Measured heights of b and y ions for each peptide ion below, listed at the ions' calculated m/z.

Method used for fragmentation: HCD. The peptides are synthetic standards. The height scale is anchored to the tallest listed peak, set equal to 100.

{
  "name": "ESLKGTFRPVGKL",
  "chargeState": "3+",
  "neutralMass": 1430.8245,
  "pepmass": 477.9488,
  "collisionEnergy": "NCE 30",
  "moz": [132.102, 217.082, 257.173, 260.197, 317.218, 487.793, 513.340, 515.282, 551.840, 586.825, 608.382, 650.872, 974.578],
  "y": [58, 16, 2, 9, 7, 74, 12, 6, 58, 29, 13, 100, 12],
  "ion": ["y_1", "b_2", "y_5^2", "y_2", "y_3", "y_9^2", "y_5", "b_5", "y_10^2", "b_11^2", "y_11^2", "b_12^2", "y_9"]
}

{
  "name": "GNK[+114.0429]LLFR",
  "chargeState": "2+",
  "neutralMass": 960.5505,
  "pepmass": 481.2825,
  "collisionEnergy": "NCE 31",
  "moz": [172.072, 175.119, 322.187, 395.750, 414.210, 435.271, 452.772, 527.294, 548.355, 640.378, 790.493],
  "y": [8, 22, 49, 13, 18, 79, 11, 5, 100, 2, 26],
  "ion": ["b_2", "y_1", "y_2", "y_5^2", "b_3", "y_3", "y_6^2", "b_4", "y_4", "b_5", "y_5"]
}

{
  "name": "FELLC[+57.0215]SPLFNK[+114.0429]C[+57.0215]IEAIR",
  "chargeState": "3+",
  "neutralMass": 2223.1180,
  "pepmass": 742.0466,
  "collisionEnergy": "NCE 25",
  "moz": [175.119, 277.118, 359.240, 390.202, 488.283, 502.271, 503.286, 559.293, 601.367, 632.827, 737.895, 750.349, 761.397, 781.411, 861.427, 917.969, 974.511, 1003.535, 1039.032, 1117.578, 1264.647, 1474.783],
  "y": [14, 77, 6, 49, 9, 9, 11, 11, 8, 13, 64, 6, 22, 52, 100, 72, 91, 8, 10, 12, 8, 6],
  "ion": ["y_1", "b_2", "y_3", "b_3", "y_4", "y_7^2", "b_4", "y_8^2", "y_5", "y_9^2", "y_11^2", "b_6", "y_6", "y_12^2", "y_13^2", "y_14^2", "y_15^2", "y_7", "y_16^2", "y_8", "y_9", "y_11"]
}

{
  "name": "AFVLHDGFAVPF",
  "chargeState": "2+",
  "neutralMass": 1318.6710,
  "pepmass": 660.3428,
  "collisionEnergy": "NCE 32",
  "moz": [166.086, 219.113, 263.139, 318.181, 568.324, 683.351, 740.373, 887.441, 958.478, 1057.547],
  "y": [1, 2, 100, 3, 5, 5, 7, 12, 30, 20],
  "ion": ["y_1", "b_2", "y_2", "b_3", "b_5", "b_6", "b_7", "b_8", "b_9", "b_10"]
}

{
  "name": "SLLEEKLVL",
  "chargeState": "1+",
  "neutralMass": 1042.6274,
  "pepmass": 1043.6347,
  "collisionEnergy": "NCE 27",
  "moz": [201.123, 314.207, 443.250, 472.349, 572.293, 601.392, 700.388, 730.435, 813.472, 843.519, 912.540],
  "y": [2, 5, 10, 9, 20, 6, 19, 2, 86, 2, 100],
  "ion": ["b_2", "b_3", "b_4", "y_4", "b_5", "y_5", "b_6", "y_6", "b_7", "y_7", "b_8"]
}

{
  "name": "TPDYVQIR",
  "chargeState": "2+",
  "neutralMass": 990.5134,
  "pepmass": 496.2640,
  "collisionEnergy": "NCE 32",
  "moz": [175.119, 199.108, 288.203, 314.135, 416.262, 445.740, 477.198, 515.330, 576.266, 678.393, 793.420, 890.473],
  "y": [12, 14, 6, 12, 25, 100, 3, 38, 1, 61, 93, 17],
  "ion": ["y_1", "b_2", "y_2", "b_3", "y_3", "y_7^2", "b_4", "y_4", "b_5", "y_5", "y_6", "y_7"]
}

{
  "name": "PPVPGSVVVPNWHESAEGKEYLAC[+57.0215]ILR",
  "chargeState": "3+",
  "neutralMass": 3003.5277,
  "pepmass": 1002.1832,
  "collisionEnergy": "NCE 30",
  "moz": [175.119, 195.113, 294.181, 683.867, 748.388, 791.904, 827.423, 832.493, 888.441, 891.944, 908.502, 984.502, 1037.545, 1087.028, 1136.563, 1186.097, 1222.661, 1229.668, 1351.704, 1356.184, 1509.773],
  "y": [29, 14, 100, 14, 43, 14, 14, 43, 29, 29, 14, 29, 29, 71, 29, 14, 43, 14, 29, 100, 29],
  "ion": ["y_1", "b_2", "b_3", "b_13^2", "b_14^2", "b_15^2", "b_16^2", "b_9", "y_15^2", "b_17^2", "y_7", "b_19^2", "y_8", "y_18^2", "y_19^2", "y_20^2", "y_10", "b_12", "y_11", "y_24^2", "y_13"]
}

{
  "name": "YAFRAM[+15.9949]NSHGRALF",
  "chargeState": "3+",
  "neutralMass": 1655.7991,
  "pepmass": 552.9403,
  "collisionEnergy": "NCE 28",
  "moz": [166.086, 235.108, 350.698, 394.214, 451.236, 479.216, 524.753, 538.277, 547.745, 563.330, 638.322, 689.825, 700.389, 711.857, 746.367, 747.375, 756.350, 787.421, 870.393, 957.425],
  "y": [62, 40, 39, 18, 8, 14, 5, 19, 21, 85, 9, 6, 54, 100, 39, 98, 5, 7, 12, 14],
  "ion": ["y_1", "b_2", "y_6^2", "y_7^2", "y_8^2", "b_8^2", "y_9^2", "b_4", "b_9^2", "y_5", "y_11^2", "b_12^2", "y_6", "y_12^2", "b_13^2", "y_13^2", "b_6", "y_7", "b_7", "b_8"]
}